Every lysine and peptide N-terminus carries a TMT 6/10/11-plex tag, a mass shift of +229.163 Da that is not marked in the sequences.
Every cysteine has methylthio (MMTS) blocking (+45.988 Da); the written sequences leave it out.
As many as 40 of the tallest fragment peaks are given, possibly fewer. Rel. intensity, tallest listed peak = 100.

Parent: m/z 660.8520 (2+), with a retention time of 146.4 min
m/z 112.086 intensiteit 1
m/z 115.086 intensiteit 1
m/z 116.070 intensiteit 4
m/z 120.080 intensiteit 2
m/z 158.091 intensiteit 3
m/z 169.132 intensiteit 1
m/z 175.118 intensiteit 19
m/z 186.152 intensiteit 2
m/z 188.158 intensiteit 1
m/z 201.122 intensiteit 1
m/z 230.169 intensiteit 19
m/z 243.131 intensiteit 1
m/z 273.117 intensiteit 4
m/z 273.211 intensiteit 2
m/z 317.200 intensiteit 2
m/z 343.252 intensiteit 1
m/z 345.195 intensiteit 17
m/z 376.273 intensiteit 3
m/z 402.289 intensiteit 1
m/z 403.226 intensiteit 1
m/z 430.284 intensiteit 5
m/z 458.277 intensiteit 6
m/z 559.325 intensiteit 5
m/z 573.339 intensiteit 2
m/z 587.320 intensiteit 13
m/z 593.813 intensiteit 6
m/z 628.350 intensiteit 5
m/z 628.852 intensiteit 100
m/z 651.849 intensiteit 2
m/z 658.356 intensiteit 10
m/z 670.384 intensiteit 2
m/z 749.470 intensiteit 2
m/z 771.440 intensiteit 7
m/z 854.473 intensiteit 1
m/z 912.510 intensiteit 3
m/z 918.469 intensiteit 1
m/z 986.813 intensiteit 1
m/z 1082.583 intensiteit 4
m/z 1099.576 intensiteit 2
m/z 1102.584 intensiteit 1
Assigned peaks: y1 175.118, y3 403.226, b1 345.195, b2 458.277, b3 587.320, b4 658.356, b5 771.440, b6 918.469, y1-17 158.091, y2-17 273.117, y6-64 670.384, y8-64 912.510, b6-64 854.473, b8-64 1082.583, a1 317.200, a2 430.284, a3 559.325, p-64^2 628.852, p-18^2 651.849, R-17 immonium 112.086, tag ion 230.169
Best candidate: DLEALM[+15.9949]LDR (near certain, 99%)
PTMs: oxidation on M6
Chemical formula: C53[13C]4H98N13[15N]O19S
Calculated monoisotopic mass: 1319.6958 Da
Precursor error: -4.8 ppm
Intensity explained: 85%
Observed mass: 1319.689 Da
Order not fixed by the main ion series: L7-D8

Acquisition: Species in the dataset: Mus musculus and Rattus norvegicus. enzyme=trypsin. Measured on Q Exactive HF.